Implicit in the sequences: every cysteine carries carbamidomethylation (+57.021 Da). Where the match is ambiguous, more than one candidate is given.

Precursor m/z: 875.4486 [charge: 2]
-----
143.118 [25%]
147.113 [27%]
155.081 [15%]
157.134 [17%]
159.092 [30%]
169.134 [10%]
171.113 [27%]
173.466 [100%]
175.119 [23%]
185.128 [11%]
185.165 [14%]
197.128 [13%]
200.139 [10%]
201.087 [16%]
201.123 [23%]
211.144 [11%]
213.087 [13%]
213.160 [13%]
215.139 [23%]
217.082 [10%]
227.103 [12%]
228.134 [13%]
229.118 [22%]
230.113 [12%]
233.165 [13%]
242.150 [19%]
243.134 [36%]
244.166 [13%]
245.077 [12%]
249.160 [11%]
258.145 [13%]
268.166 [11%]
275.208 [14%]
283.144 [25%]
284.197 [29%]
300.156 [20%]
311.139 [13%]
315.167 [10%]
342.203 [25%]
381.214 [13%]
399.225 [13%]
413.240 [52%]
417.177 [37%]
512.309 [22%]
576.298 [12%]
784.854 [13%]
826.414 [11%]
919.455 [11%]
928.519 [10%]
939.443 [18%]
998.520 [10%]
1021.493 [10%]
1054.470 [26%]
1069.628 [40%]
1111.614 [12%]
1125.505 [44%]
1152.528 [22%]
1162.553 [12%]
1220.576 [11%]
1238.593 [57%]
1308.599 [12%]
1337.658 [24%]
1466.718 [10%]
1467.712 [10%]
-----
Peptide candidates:
1) AVLEVLADTFDDADKK | confident
PTMs: none
Calculated mass: 1748.8832 Da
Error: -0.3 ppm
Explained intensity: 36%
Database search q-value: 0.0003
Observed mass: 1748.883 Da
Annotated peaks:
mz,ion
1238.593,y11
413.240,b4
1125.505,y10
284.197,b3
147.113,y1
171.113,b2
1054.470,y9
143.118,a2
342.203,VLE internal
1337.658,y12
512.309,b5
300.156,LAD internal
939.443,y8
275.208,y2
399.225,VLAD internal
576.298,y5
1220.576,y11-H2O
315.167,ADK internal

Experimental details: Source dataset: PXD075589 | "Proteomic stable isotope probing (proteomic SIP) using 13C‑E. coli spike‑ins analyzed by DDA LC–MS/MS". Benchmarking of proteomic stable isotope probing: peptides from E. coli grown with defined 13C enrichment (2%, 5%, 50%) were spiked into mouse fecal microbiome peptides at 10:1 or 100:1 ratios, in triplicate. The aim was to assess detection and atom% quantification of labeled peptides in a complex community background. Fecal and culture pellets lysed in SDS/DTT with sonication, TCA/acetone precipitation, urea resolubilisation, iodoacetamide alkylation, FASP trypsin digestion, desalting; spike-in mixes analysed by nanoLC-MS/MS (XSelect CSH C18) on Orbitrap Fusion in DDA mode. Experimental condition: organism: mouse gut microbiome with Escherichia coli spike-in; material: feces peptides spiked with E. coli peptides; treatment: 13C-labeled E. coli peptide spike-in; dose: 2 atom% 13C. Digested with trypsin. Fragment spectra were generated by HCD and measured on Orbitrap Fusion.